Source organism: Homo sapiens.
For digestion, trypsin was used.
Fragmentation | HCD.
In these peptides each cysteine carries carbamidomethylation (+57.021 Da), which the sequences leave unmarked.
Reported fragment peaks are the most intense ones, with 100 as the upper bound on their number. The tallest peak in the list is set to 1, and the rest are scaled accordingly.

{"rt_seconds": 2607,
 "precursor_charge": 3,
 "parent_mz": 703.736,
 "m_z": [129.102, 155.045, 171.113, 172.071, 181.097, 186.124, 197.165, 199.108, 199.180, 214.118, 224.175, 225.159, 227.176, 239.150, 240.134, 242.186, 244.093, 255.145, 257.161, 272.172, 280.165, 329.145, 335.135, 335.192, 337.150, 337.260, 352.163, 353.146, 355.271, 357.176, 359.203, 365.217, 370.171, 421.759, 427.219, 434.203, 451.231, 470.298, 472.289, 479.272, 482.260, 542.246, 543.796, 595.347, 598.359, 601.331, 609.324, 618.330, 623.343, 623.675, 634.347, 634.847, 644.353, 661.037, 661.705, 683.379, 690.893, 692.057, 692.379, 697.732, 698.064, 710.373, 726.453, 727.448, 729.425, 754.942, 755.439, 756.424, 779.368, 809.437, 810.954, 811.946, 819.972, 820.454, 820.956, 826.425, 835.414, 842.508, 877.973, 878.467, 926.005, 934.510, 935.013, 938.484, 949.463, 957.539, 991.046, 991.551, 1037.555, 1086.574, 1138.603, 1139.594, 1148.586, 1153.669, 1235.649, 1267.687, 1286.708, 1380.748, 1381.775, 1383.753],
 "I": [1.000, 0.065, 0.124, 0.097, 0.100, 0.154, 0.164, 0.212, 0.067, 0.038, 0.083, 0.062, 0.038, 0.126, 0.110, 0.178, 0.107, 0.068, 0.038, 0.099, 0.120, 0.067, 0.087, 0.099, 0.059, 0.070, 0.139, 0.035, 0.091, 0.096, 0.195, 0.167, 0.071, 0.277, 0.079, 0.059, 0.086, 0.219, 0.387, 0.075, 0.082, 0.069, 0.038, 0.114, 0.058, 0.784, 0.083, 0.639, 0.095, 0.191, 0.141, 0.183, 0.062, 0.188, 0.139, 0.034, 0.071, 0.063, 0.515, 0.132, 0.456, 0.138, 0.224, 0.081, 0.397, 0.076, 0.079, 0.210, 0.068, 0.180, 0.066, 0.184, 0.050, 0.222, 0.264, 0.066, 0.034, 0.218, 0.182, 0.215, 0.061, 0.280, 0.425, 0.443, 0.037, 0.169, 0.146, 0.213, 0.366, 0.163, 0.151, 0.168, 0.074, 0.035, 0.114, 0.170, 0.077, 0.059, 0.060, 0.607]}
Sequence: KLLDQKPSLEDLKELSPR, firm
Chemical formula: C93H161N25O30
Monoisotopic mass: 2108.1841 Da
Bond coverage: 15 of 17
Source protein: Probable E3 ubiquitin-protein ligase HERC6 (HERC6, Q8IVU3)
Position in protein: 786-803
Measured neutral mass: 2108.186 Da
Residues the ladder does not order: S8-L9, P17-R18
Fragment annotation: 272.172 = y2+ | 359.203 = y3+ | 472.289 = y4+ | 601.331 = y5+ | 729.425 = y6+ | 365.217 = y6++ | 842.508 = y7+ | 421.759 = y7++ | 957.539 = y8+ | 479.272 = y8++ | 1086.574 = y9+ | 543.796 = y9++ | 1286.708 = y11+ | 1383.753 = y12+ | 692.379 = y12++ | 756.424 = y13++ | 820.454 = y14++ | 877.973 = y15++ | 934.510 = y16++ | 623.343 = y16+++ | 991.046 = y17++ | 661.037 = y17+++ | 242.186 = b2+ | 355.271 = b3+ | 470.298 = b4+ | 598.359 = b5+ | 726.453 = b6+ | 1267.687 = b11+ | 634.347 = b11++ | 690.893 = b12++ | 754.942 = b13++ | 255.145 = y2-NH3+ | 634.847 = y11-H2O++ | 683.379 = y12-H2O++ | 811.946 = y14-NH3++ | 926.005 = y16-NH3++ | 224.175 = b2-H2O+ | 225.159 = b2-NH3+ | 337.260 = b3-H2O+ | 810.954 = b14-NH3++ | 697.732 = prec-H2O+++ | 698.064 = prec-NH3+++ | 199.180 = int(LL-CO) | 227.176 = int(LL) | 244.093 = int(DQ) | 257.161 = int(QK) | 357.176 = int(LDQ) | 427.219 = int(PSLE) | 542.246 = int(PSLED) | 623.675 = y16+++ isotope | 755.439 = b13++ isotope | 820.956 = y14++ isotope | 878.467 = y15++ isotope | 935.013 = y16++ isotope | 991.551 = y17++ isotope